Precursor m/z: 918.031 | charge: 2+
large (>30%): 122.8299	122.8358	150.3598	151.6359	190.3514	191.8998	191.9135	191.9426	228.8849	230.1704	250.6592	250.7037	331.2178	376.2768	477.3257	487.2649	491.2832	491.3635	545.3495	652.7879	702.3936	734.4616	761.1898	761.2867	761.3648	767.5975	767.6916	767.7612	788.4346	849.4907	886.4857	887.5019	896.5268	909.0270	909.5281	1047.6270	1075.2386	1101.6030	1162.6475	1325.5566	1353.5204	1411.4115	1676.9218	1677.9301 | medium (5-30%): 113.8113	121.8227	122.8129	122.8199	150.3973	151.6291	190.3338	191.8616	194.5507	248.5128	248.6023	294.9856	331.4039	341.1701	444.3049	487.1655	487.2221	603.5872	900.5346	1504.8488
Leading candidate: (+229.16)-TLTGADVVDGTVTK(+229.16)
Assignment confidence: 0.99
Alternatives: none
Formula: C74[13C]8H141N17[15N]2O27 | Matched intensity: 29% | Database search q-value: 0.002 | Precursor neutral mass: 1834.047 Da | Termini: one end was not made by the enzyme
Fragment matches:
230.1704,cleaved tag
331.2178,b1
376.2768,y1
444.3049,b2
477.3257,y2
545.3495,b3
734.4616,y5
788.4346,b6
849.4907,y6
887.5019,b7
909.0270,precursor-18^2+
909.5281,precursor-17^2+
1047.6270,y8
1101.6030,b9
1162.6475,y9
1504.8488,y13

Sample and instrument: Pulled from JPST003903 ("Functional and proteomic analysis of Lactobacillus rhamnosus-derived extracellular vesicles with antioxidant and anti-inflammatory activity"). Material from Lacticaseibacillus rhamnosus was analysed. Conditions of this sample: strain: BS-Pro-8 (KCTC 15876BP); material: bacterial vesicles (extracellular vesicles and cell-derived vesicles, pooled); method: TMT 6-plex, nano-LC C18, Orbitrap Exploris 480; tmt channels: extracellular vesicles and cell-derived vesicles. The peptides come from proteins digested with trypsin. Fragmentation by HCD.